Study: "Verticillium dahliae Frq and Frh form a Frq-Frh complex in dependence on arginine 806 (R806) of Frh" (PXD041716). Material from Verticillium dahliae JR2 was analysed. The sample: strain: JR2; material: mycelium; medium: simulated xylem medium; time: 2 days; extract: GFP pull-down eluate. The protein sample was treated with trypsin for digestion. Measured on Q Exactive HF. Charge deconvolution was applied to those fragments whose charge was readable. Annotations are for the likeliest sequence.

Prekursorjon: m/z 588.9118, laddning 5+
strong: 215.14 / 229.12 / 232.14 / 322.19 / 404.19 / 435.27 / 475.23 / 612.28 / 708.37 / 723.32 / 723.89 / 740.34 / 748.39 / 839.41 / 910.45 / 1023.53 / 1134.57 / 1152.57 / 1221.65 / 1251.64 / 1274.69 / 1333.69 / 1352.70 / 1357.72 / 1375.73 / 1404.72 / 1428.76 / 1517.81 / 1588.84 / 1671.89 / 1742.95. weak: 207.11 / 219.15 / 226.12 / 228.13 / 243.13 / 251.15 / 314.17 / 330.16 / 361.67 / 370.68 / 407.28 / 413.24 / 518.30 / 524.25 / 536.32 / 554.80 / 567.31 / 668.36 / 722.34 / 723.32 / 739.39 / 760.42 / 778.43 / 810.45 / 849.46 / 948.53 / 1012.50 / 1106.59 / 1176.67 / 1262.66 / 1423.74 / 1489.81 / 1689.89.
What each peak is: y2+ +GR at 232.14, y4+ +GN(+0.98) at 404.19, y5+ +A at 475.23, y6+ +H at 612.28, y7+ +Q at 740.34, y7++ at 370.68, y8+ +V at 839.41, y9+ +A at 910.45, y10+ +L at 1023.53, y11+ +E at 1152.57, y12+ +V at 1251.64, y13+ +T at 1352.70, y14+ +A at 1423.74, b3+ +LAH at 322.19, b4+ +L at 435.27, b5+ +T at 536.32, b7+ +GD at 708.37, b10+ +IRE at 1106.59, b12+ +PA at 1274.69, b13+ +T at 1375.73, b14++ +A at 723.89, b15+ +A at 1517.81, b16+ +A at 1588.84, b17+ +T at 1689.89, y7-NH3+ at 723.32, y11-H2O+ at 1134.57, b5-H2O+ at 518.30, b13-H2O+ at 1357.72, b14-H2O+ at 1428.76, b17-H2O+ at 1671.89, a4+ at 407.28, a15+ at 1489.81, LT internal at 215.14, VQ internal at 228.13, DI internal at 229.12, EL internal at 243.13, HL internal at 251.15, ELA internal at 314.17, TVE internal at 330.16, VELA internal at 413.24
Best match: LAHLTGDIREPATAAATVELAVQHAGN(+0.98)GR
Confidence: 0.98
PTMs: deamidation on N27
Chemical formula: C125H206N40O42
Theoretical neutral mass: 2939.5213 Da
Precursor error: +0.4 ppm
Bonds covered: 20 of 28
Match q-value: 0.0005
Observed mass: 2939.523 Da
Residues whose order the peaks leave open: L1-H3, G6-D7, I8-E10, P11-A12, G26-N27, G28-R29